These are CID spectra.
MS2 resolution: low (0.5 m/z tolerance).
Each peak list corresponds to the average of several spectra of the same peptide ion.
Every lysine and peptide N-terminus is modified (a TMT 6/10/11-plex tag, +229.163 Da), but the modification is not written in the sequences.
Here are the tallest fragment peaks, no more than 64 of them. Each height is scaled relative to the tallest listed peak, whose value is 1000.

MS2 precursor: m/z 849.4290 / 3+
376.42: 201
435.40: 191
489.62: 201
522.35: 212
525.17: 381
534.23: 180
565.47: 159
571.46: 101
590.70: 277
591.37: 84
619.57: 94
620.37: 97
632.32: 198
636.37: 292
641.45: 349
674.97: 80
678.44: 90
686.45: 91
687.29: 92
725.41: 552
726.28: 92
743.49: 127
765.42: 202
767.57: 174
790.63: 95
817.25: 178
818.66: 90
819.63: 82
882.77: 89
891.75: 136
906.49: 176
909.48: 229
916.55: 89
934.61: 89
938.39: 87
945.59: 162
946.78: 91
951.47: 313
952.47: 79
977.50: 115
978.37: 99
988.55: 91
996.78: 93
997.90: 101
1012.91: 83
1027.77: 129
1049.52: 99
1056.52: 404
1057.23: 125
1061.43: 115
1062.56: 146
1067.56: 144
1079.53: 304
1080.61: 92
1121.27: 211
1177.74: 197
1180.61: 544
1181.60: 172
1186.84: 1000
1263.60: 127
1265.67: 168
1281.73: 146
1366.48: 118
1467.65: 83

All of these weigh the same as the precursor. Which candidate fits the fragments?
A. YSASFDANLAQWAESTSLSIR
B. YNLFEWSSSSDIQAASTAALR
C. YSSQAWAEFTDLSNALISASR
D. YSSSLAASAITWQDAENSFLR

Select D (YSSSLAASAITWQDAENSFLR).

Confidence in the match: high, 99%
Fragment annotation: {"1186.84": "b20++", "725.41": "b12-H2O++", "1180.61": "b10+", "1056.52": "b18++", "641.45": "b11++", "951.47": "y8+", "1079.53": "y9+", "636.37": "y5+", "909.48": "b7+", "522.35": "y4+", "1121.27": "b19-H2O++", "765.42": "y6+", "632.32": "b11-H2O++", "1177.74": "b20-H2O++", "435.40": "y3+", "1181.60": "b10+ iso1", "1265.67": "y10+", "1281.73": "b11+", "1067.56": "b9+", "891.75": "b15++", "1049.52": "b9-H2O+", "1080.61": "y9+ iso1", "674.97": "y11-H2O++", "952.47": "y8+ iso1"}